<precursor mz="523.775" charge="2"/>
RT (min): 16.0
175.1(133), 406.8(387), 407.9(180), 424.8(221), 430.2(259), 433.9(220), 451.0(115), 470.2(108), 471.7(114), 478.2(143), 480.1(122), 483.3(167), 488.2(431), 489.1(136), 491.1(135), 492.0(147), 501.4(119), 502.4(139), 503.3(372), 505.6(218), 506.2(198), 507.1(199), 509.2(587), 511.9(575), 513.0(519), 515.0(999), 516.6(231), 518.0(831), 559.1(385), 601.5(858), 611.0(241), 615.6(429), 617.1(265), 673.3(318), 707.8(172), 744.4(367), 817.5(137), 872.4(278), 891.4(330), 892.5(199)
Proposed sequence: (+229.16)-AEENAQR
Confidence: secure
PTMs: a TMT 6/10/11-plex tag on the N-terminus; Elemental formula: C39[13C]4H72N13[15N]O16; Monoisotopic mass: 1045.5355 Da; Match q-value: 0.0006; Organism: Homo sapiens; Measured neutral mass: 1045.535 Da
Ions assigned:
mz,ion
515.0,precursor-18(2+)
488.2,y4
559.1,b3
744.4,b5
673.3,b4
872.4,b6
617.1,y5
430.2,b2
489.1,y4 13C
175.1,y1
470.2,y4-18

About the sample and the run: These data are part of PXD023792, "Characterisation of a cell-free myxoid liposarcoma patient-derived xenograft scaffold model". The sample derives from Homo sapiens. Sample details: material: decellularised tumour scaffold; clinical group: myxoid liposarcoma. Proteins were subjected to digestion with trypsin. Spectra were recorded on Orbitrap Fusion using CID fragmentation. Fragment m/z values are accurate only to about 0.5.